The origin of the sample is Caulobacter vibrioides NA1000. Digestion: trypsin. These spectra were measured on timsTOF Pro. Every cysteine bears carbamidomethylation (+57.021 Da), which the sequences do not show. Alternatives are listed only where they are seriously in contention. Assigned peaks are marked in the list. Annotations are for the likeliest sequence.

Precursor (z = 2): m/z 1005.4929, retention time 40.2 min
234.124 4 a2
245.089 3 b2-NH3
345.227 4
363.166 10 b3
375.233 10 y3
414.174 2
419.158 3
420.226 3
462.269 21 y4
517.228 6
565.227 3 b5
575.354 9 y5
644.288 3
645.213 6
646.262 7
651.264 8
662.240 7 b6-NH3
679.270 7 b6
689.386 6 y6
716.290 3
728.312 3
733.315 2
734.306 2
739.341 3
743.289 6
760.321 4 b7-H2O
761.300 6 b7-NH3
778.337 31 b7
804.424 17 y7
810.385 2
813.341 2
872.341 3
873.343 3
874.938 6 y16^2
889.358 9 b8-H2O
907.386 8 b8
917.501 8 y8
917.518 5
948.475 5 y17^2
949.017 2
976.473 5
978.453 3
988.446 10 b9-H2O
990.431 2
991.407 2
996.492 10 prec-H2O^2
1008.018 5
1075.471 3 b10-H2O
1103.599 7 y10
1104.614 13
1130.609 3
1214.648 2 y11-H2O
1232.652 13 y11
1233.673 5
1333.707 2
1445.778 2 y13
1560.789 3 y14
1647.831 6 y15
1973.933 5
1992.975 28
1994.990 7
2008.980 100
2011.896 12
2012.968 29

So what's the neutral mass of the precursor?
Neutral mass = 2 × (m/z − 1.00728) = 2008.971 Da.

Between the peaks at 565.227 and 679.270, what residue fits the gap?
The spacing of 114.043 matches asparagine (N), whose residue mass is 114.043.

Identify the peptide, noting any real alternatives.
NFTSDNVEVSLDNISSIR
Confidence: 0.99
Runners-up: none

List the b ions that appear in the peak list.
b3, b5, b6, b7 and b8.

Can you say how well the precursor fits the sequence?
Theoretical m/z = 1005.4924, thus error = +0.5 ppm.

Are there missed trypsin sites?
There are none.